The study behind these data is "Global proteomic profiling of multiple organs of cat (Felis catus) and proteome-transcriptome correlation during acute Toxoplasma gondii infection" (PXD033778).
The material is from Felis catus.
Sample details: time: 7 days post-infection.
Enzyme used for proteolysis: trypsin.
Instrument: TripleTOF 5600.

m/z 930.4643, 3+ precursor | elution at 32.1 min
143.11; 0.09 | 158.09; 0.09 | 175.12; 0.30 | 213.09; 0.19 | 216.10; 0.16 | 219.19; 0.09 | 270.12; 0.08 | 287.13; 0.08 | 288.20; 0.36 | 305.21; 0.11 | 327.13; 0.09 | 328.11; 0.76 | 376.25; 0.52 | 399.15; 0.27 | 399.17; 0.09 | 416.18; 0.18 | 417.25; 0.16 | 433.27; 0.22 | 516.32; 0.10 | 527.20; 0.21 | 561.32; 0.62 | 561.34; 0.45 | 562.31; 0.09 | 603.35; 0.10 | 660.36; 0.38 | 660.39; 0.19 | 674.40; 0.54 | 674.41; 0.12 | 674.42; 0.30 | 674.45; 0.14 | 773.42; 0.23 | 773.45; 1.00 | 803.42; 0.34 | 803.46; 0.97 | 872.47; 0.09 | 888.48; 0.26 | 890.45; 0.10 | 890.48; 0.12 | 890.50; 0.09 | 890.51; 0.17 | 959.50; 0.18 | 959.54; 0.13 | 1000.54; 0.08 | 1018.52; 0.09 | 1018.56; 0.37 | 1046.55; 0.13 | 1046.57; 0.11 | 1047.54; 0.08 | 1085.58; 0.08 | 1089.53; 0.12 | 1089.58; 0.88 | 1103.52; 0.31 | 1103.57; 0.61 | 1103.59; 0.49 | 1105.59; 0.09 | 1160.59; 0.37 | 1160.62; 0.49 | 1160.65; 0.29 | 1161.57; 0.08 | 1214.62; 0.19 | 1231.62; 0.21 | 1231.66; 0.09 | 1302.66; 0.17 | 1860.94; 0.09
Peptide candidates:
1. (+304.21)-AGQLESQAAPDDAQGSADLGSVELR | 0.99
PTMs: an iTRAQ 8-plex tag on the N-terminus | Precursor error: -2.6 ppm | Matched intensity: 64% | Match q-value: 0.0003 | From protein: protein kinase C (PKN1, A0ABI8ARP6)
Annotation: y1-NH3 (158.09), y1 (175.12), internal-PD (213.09), internal-SQ (216.10), internal-SQA (287.13), y2 (288.20), internal-PDD (328.11), b1 (376.25), internal-APDD (399.15), internal-ESQA (416.18), y3 (417.25), b2 (433.27), y4 (516.32), b3 (561.32), y5 (603.35), y6 (660.36), b4 (674.41), y7 (773.45), b5 (803.46), b6-H2O (872.47), y8 (888.48), b6 (890.48), y9 (959.50), b7-H2O (1000.54), b7 (1018.56), y10 (1046.55), b8 (1089.58), y11 (1103.57), b9 (1160.62), y12-NH3 (1214.62), y12 (1231.62), y13 (1302.66)